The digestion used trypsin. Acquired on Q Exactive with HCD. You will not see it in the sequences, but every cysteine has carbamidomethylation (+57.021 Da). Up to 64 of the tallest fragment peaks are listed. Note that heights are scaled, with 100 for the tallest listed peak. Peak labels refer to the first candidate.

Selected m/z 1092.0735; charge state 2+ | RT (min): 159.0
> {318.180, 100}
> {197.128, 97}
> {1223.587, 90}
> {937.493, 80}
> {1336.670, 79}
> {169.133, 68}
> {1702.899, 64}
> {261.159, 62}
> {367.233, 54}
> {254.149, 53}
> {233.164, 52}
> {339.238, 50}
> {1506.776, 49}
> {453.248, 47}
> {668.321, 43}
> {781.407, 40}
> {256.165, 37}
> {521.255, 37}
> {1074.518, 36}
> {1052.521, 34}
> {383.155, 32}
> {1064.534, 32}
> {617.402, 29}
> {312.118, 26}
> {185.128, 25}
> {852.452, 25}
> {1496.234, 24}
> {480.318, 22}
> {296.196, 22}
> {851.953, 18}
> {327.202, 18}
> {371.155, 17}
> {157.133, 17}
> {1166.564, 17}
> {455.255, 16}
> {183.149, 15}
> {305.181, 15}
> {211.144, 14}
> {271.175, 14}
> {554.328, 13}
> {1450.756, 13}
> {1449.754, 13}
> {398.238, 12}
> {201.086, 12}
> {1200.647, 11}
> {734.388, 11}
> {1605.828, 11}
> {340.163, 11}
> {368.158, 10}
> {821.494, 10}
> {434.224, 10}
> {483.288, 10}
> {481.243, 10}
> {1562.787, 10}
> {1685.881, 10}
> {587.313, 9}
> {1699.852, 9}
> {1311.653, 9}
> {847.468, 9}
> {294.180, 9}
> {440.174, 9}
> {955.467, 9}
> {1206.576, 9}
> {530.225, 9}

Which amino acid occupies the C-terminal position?
Lysine [K].

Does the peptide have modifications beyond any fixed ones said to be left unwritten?
Yes, it is modified: deamidation on N12.

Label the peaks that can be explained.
{"y3": 305.181, "y4": 434.224, "y5": 521.255, "y6": 668.321, "y7": 781.407, "y9": 937.493, "y10": 1052.521, "y11": 1166.564, "y12": 1223.587, "y13": 1336.670, "y14": 1449.754, "y15": 1506.776, "y17": 1702.899, "y17²⁺": 851.953, "b2": 261.159, "b3": 318.180, "b4": 481.243, "b7": 734.388, "b8": 847.468, "y17-NH3": 1685.881, "a2": 233.164, "a4": 453.248, "int(PV-CO)": 169.133, "int(PV)": 197.128, "int(PVG)": 254.149, "int(PVGI)": 367.233, "int(FGY)": 368.158, "int(IIGN)": 398.238, "int(PVGII)": 480.318, "y17²⁺ iso1": 852.452, "y14 iso1": 1450.756}

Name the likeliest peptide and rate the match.
IFGYPVGIIGNN(+0.98)GVLFSESAK
Posterior probability: 99%

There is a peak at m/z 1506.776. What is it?
mz=1506.776; ion=y15; description=the last 15 residues (GIIGNNGVLFSESAK), charge 1+

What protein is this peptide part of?
Methylcrotonoyl-CoA carboxylase beta chain, mitochondrial (Mccc2, Q3ULD5), residues 362 to 382.

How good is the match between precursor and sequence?
+0.7 ppm, based on a calculated m/z of 1092.0728.

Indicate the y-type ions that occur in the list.
y3, y4, y5, y6, y7, y9, y10, y11, y12, y13, y14, y15 and y17.